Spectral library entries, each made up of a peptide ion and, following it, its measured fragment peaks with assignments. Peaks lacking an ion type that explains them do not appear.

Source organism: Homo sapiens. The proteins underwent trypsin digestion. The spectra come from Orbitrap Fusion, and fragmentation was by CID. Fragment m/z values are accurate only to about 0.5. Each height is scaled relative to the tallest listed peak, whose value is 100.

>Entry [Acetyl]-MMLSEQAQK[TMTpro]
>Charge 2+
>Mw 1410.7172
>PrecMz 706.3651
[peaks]
305.09=7 b2
418.19=24 b3
451.36=93 y1
452.36=11 y1 13C
487.14=6 b4-H2O
505.19=16 b4
554.38=13 y7^2
562.34=9 y2-NH3
579.42=70 y2
580.39=14 y2 13C
616.25=27 b5-H2O
620.10=26 y8^2
634.33=13 b5
650.45=39 y3
651.47=7 y3 13C
697.60=59 parent-H2O^2
762.36=14 b6
778.47=24 y4
779.48=6 y4 13C
833.42=100 b7
834.44=37 b7 13C
907.54=11 y5
961.45=9 b8
994.56=17 y6
995.57=5 y6 13C
Probability: 99%

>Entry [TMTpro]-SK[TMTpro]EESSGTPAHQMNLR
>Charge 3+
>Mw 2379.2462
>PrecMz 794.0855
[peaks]
477.32=16 b3^2
542.04=38 b4^2
629.02=15 b6^2
657.49=23 b7^2
661.46=22 y5
698.78=33 b14^3 or b8-H2O^2
707.80=78 b8^2
736.11=18 b15^3
782.96=21 b10-H2O^2
788.20=38 parent-H2O^3
860.37=16 b11^2
924.61=28 b12^2
966.61=100 y8
967.60=36 y8 13C
1047.29=16 b14^2
1067.62=16 y9
1103.97=77 b15^2
1298.69=25 y12
Probability: 99%